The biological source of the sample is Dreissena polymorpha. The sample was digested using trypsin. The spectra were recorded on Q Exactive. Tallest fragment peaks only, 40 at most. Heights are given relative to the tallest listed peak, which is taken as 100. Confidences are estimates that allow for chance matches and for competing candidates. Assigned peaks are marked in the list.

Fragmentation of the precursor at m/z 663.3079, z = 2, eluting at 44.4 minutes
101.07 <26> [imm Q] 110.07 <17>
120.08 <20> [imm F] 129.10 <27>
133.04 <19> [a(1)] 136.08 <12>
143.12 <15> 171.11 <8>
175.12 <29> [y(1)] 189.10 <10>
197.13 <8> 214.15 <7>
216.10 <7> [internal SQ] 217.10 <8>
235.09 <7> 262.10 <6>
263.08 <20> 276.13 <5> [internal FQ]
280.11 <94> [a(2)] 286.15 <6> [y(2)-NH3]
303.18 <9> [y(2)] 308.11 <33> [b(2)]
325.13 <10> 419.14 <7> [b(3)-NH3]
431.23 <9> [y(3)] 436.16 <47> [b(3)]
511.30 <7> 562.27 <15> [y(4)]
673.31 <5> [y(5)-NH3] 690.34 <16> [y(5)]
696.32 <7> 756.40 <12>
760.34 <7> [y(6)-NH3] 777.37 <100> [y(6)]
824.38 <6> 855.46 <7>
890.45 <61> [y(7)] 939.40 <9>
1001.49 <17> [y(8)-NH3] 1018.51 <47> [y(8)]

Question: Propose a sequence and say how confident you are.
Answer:
* C(cam)FQISQMQQR: firm

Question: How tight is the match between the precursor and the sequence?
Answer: Error in ppm: -0.3 (calculated m/z 663.3081).